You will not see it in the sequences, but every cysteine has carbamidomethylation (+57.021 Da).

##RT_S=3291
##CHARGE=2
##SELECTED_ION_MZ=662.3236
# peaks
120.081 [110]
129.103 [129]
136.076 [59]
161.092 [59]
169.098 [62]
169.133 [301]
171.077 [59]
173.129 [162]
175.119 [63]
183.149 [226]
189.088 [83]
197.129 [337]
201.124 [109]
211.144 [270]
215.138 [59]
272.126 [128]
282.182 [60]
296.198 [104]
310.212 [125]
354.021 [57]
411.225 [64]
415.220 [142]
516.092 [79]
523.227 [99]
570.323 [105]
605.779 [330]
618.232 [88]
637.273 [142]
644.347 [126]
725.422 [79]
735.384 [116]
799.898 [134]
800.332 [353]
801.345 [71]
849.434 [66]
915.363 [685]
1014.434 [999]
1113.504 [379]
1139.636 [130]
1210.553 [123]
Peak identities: 175.12 y1 +R | 523.23 y4 +TCS | 637.27 y5 +N | 800.33 y6 +Y | 915.36 y7 +D | 1014.43 y8 +V | 1113.50 y9 +V | 1210.55 y10 +P | 605.78 y10++ | 211.14 b2 +LP | 310.21 b3 +V | 183.15 a2 | 169.13 int. PV-CO | 197.13 int. PV | 296.20 int. PVV | 411.23 int. PVVD | 136.08 imm Y
Call: LPVVDYNTCSR
Match confidence: 0.99
Modified residues: only the fixed ones
Bond coverage: 8 of 10
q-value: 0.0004
Protein: pancreatic elastase (cela1.6, Q6AZC0)
Taxon: Danio rerio
Measured neutral mass: 1322.633 Da

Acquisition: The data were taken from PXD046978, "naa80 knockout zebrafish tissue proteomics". Origin (species): Danio rerio. Sample details: material: gut; genotype: wild type. Digested with trypsin. Spectra were acquired by HCD fragmentation; the instrument was Orbitrap Exploris 480.